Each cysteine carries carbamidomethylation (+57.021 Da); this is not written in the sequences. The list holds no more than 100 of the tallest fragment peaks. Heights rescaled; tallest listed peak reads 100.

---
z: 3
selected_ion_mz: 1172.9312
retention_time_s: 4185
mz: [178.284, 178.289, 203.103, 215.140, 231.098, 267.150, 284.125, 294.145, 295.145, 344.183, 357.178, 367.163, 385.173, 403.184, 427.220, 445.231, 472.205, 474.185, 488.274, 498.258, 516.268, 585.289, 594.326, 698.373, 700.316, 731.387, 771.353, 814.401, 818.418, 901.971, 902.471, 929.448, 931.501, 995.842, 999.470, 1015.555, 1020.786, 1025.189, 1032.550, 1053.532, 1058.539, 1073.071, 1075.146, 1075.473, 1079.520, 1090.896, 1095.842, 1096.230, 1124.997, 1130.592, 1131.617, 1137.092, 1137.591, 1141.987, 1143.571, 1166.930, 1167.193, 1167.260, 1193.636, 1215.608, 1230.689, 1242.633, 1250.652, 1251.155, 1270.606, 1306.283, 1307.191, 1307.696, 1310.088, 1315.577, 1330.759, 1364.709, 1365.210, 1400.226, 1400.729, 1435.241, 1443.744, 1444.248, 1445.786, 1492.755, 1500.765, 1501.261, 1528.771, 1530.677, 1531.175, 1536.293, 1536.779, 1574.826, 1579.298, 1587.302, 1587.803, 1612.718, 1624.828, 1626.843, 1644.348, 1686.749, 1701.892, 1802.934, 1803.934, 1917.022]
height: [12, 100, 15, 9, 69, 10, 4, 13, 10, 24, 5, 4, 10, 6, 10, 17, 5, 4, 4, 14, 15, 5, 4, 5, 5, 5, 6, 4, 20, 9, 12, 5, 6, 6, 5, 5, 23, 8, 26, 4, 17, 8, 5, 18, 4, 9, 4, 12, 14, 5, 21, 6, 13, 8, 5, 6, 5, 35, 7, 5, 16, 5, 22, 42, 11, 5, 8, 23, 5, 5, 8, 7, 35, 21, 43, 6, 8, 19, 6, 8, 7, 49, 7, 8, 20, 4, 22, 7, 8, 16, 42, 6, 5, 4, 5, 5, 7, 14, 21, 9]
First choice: TEITAN[+0.9840]SADINLEDLITQEDVVVTLSHQGYVK (moderate); else TEITANSADIN[+0.9840]LEDLITQEDVVVTLSHQGYVK (very low)
These differ only in where the modification sits.
Observed mass: 3515.772 Da
Ions assigned (first sequence): 203.103 is a2; 215.140 is int IT; 231.098 is b2; 344.183 is b3; 357.178 is int NLE; 427.220 is b4-H2O; 445.231 is b4; 472.205 is int NLED; 474.185 is int TQED; 488.274 is a5; 498.258 is b5-H2O; 516.268 is b5; 594.326 is y5; 700.316 is b7-H2O; 731.387 is y6; 771.353 is b8-H2O; 818.418 is y7; 901.971 is y16++; 902.471 is y16++ M+1; 931.501 is y8; 999.470 is b10-H2O; 1032.550 is y9; 1058.539 is y29+++; 1096.230 is y30+++; 1131.617 is y10; 1137.092 is y20++; 1137.591 is y20++ M+1; 1166.930 is prec-H2O+++; 1167.260 is prec-NH3+++; 1193.636 is y21++; 1230.689 is y11; 1250.652 is y22++; 1251.155 is y22++ M+1; 1307.191 is y23++; 1307.696 is y23++ M+1; 1364.709 is y24++; 1400.226 is y25++; 1400.729 is y25++ M+1; 1435.241 is y26-NH3++; 1443.744 is y26++; 1444.248 is y26++ M+1; 1492.755 is y27-NH3++; 1501.261 is y27++; 1536.779 is y28++; 1587.302 is y29++; 1587.803 is y29++ M+1; 1701.892 is y15; 1802.934 is y16; 1803.934 is y16 M+1

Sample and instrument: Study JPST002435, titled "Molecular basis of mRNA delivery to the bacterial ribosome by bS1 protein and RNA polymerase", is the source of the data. Organism: Escherichia coli. Conditions of this sample: fraction: peptide SEC fraction 6. The protease used was trypsin. Spectra from Orbitrap Fusion Lumos, fragmentation method HCD.